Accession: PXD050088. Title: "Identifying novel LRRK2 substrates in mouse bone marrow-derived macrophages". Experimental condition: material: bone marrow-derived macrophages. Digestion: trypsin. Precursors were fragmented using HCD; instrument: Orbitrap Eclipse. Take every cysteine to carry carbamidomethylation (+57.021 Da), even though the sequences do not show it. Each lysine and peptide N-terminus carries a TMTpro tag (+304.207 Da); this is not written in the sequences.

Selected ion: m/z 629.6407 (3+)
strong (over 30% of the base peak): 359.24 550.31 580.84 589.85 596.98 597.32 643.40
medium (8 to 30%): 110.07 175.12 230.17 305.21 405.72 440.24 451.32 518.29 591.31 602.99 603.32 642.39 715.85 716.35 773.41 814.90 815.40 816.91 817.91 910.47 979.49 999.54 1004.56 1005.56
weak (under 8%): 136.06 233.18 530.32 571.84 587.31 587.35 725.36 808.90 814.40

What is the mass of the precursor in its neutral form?
1885.900 Da [(m/z − 1.00728) × 3].

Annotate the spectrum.
- Imm-H, 110.07
- y(1), 175.12
- tag ion, 305.21
- y(3), 359.24
- b(4)^2+, 405.72
- b(5)-H3PO4^2+, 440.24
- y(5), 587.35
- p-H3PO4^3+, 596.98
- b(10)-H3PO4^2+, 715.85
- b(10)-H3PO4^2+ 13C, 716.35
- y(7), 773.41
- y(8), 910.47
- y(9)-H3PO4, 979.49

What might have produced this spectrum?
YRADS(ph)HGELDLAR
Certainty: 0.99
Also possible: none in contention